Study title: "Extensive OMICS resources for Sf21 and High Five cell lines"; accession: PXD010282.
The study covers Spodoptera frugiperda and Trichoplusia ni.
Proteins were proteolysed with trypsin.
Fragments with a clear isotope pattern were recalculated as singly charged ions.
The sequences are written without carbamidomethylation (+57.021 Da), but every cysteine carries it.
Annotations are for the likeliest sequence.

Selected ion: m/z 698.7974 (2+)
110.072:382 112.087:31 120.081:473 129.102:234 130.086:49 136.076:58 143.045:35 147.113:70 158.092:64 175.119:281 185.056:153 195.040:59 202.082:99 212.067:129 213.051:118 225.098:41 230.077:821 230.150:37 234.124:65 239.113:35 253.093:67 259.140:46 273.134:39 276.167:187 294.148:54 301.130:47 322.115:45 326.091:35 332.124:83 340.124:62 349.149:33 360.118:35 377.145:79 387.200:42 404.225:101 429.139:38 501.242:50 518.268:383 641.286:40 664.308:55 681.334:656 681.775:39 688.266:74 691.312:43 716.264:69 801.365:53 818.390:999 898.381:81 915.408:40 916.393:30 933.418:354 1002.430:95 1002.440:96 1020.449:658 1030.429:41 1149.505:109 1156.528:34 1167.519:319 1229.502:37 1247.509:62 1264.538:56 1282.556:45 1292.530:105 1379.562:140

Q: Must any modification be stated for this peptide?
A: None.

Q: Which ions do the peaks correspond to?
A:
m/z 175.119: y1+
m/z 276.167: y2+
m/z 404.225: y3+
m/z 518.268: y4+
m/z 681.334: y5+
m/z 818.390: y6+
m/z 933.418: y7+
m/z 1020.449: y8+
m/z 1167.519: y9+
m/z 641.286: y10++
m/z 230.077: b2+
m/z 377.145: b3+
m/z 716.264: b6+
m/z 158.092: y1-NH3+
m/z 259.140: y2-NH3+
m/z 387.200: y3-NH3+
m/z 501.242: y4-NH3+
m/z 664.308: y5-NH3+
m/z 801.365: y6-NH3+
m/z 915.408: y7-H2O+
m/z 916.393: y7-NH3+
m/z 1002.440: y8-H2O+
m/z 1149.505: y9-H2O+
m/z 1264.538: y10-NH3+
m/z 212.067: b2-H2O+
m/z 213.051: b2-NH3+
m/z 360.118: b3-NH3+
m/z 202.082: a2+
m/z 349.149: a3+
m/z 688.266: a6+
m/z 225.098: int. DH-CO
m/z 253.093: int. DH
m/z 273.134: int. HY-CO
m/z 301.130: int. HY
m/z 322.115: int. SDH-H2O
m/z 340.124: int. SDH
m/z 110.072: Imm-H
m/z 112.087: Imm-R-NH3
m/z 120.081: Imm-F
m/z 136.076: Imm-Y

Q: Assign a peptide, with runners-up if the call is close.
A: DNFSDHYNQTR (99%)